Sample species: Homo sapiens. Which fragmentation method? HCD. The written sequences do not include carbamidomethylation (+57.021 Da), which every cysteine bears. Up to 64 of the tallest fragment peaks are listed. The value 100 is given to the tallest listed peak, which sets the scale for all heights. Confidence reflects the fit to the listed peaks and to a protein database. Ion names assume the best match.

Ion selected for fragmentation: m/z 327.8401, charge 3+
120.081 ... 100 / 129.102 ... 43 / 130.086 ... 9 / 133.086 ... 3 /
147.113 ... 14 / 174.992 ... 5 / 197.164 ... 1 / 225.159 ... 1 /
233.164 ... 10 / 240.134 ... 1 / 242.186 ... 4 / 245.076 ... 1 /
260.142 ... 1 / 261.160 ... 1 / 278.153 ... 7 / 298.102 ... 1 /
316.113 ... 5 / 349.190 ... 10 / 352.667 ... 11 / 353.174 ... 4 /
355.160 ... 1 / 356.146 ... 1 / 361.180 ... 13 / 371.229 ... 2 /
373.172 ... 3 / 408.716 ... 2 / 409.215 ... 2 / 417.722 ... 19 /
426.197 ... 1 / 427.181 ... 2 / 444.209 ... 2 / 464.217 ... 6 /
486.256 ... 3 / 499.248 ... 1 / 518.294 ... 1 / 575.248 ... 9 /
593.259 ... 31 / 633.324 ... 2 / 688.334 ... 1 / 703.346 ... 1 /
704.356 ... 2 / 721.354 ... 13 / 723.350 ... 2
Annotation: y1+ +K at 147.113 | y2+ +M at 278.153 | y3+ +A at 349.190 | y4+ +D at 464.217 | y5+ +E at 593.259 | y6+ +K at 721.354 | y6++ at 361.180 | y7++ +L at 417.722 | b2+ +FL at 261.160 | b4+ +KE at 518.294 | b5+ +D at 633.324 | b6+ +A at 704.356 | y1-H2O+ at 129.102 | y1-NH3+ at 130.086 | y2-H2O+ at 260.142 | y5-H2O+ at 575.248 | y6-H2O+ at 703.346 | y6-NH3++ at 352.667 | y7-H2O++ at 408.716 | a2+ at 233.164 | internal LK at 242.186 | internal ED at 245.076 | internal EDA-H2O at 298.102 | internal EDA at 316.113 | internal KED-H2O at 355.160 | internal LKE at 371.229 | internal KED at 373.172 | internal KEDA at 444.209 | internal LKED at 486.256 | immonium F at 120.081 | y7-H2O++ 13C at 409.215
Top candidate: FLKEDAMK (near certain, 99%)
Molecular formula: C44H72N10O13S
Monoisotopic mass: 980.5001 Da
Mass error: -1.7 ppm
Cleavages seen: 7 of 7
From protein: MHC class I polypeptide-related sequence A (MICA, Q29983)
Residues: 168-175
Protein's organism: Homo sapiens
Precursor neutral mass: 980.498 Da